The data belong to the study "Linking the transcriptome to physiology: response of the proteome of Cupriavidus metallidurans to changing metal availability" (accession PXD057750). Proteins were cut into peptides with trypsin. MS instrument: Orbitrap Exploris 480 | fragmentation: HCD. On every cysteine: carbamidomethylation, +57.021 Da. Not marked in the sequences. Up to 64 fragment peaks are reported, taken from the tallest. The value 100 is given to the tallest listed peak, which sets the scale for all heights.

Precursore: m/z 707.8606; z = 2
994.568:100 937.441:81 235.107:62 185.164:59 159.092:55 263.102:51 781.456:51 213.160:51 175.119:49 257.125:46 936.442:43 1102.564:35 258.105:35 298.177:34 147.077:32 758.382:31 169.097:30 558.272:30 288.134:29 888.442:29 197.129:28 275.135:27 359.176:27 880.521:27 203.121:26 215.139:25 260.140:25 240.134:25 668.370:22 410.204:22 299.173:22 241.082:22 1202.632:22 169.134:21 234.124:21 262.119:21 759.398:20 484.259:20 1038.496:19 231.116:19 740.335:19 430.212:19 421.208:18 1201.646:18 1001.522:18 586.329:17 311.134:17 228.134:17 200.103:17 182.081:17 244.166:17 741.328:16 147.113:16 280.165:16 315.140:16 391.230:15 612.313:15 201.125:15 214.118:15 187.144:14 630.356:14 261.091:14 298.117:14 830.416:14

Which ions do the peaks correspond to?
147.077 (y1) | 275.135 (y2) | 758.382 (y6) | 231.116 (b2) | 359.176 (b3) | 430.212 (b4) | 558.272 (b6) | 257.125 (y2-H2O) | 258.105 (y2-NH3) | 203.121 (a2) | 159.092 (W immonium)

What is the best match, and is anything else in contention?
  MVQAGAVPVTWQQ, probability 99%

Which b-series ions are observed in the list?
b2, b3, b4 and b6.